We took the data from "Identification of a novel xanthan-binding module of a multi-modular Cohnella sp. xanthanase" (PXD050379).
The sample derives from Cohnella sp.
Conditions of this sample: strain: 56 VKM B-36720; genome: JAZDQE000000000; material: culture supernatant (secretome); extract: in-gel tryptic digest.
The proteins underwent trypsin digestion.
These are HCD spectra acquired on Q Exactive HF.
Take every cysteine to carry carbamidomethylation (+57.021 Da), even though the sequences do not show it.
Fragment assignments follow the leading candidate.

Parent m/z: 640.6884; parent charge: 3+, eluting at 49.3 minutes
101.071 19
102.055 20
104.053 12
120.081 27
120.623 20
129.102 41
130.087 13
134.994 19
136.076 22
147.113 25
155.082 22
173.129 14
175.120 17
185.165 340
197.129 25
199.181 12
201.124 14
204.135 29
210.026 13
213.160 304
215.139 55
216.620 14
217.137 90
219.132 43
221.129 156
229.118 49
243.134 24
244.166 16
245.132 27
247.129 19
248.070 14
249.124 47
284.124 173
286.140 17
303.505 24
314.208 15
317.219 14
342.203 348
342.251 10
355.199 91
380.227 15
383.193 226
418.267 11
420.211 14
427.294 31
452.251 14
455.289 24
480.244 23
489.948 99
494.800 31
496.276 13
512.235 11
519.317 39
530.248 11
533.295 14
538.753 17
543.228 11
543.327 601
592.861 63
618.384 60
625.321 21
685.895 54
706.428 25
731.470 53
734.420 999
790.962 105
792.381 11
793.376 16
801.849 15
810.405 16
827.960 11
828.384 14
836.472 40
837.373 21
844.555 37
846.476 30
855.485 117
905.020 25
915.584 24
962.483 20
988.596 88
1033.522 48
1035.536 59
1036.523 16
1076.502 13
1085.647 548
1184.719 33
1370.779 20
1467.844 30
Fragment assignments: none made
First choice: no confident match